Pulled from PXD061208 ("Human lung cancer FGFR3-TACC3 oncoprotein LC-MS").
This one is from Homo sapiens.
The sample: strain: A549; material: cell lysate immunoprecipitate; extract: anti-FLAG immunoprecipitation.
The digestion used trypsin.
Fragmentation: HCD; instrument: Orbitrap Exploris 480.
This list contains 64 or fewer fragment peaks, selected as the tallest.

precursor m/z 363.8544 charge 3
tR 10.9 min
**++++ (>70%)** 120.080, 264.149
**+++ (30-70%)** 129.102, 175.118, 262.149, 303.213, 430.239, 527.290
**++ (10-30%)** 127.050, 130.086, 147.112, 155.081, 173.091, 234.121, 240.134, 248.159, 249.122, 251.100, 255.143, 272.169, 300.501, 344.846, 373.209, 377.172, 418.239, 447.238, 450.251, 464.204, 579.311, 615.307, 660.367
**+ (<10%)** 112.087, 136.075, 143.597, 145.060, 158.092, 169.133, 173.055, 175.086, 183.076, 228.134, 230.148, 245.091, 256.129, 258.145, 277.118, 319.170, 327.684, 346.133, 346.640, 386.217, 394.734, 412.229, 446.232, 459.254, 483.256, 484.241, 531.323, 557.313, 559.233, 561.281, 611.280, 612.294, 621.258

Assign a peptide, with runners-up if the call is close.
GDEKELDKR
Confidence: 99%
Other contenders: -

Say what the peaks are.
- 112.087: imm(R-17)
- 143.597: y2-17^2
- 145.060: a2
- 158.092: y1-17
- 173.055: b2
- 175.118: y1
- 303.213: y2
- 344.846: y8^3
- 386.217: y6-17^2
- 394.734: y6^2
- 418.239: y3
- 450.251: y7-18^2
- 459.254: y7^2
- 531.323: y4
- 559.233: b5
- 660.367: y5